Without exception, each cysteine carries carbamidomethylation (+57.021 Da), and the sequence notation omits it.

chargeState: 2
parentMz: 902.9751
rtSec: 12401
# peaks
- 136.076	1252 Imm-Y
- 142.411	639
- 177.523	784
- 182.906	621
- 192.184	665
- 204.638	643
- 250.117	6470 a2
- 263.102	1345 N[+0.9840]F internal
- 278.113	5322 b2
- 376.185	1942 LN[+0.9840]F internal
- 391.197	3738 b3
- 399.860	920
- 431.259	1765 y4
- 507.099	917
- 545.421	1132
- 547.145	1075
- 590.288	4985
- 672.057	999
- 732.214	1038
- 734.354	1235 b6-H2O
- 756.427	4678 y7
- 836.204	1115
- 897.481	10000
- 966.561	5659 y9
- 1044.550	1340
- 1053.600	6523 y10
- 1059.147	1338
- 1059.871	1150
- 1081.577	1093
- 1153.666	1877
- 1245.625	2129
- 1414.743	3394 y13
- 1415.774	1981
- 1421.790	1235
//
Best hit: NYLN[+0.9840]FVSPLPDIVGQK
Estimated confidence: 90%
Also possible: -
Molecular formula: C84H129N19O25; Monoisotopic mass: 1803.9407 Da; Mass error: -2.8 ppm; Protein: Zinc finger protein 281 (ZNF281, Q9Y2X9); Location: 478-493

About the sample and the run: Taxon: Homo sapiens. The proteins were cleaved with trypsin. For these spectra the fragmentation method was HCD.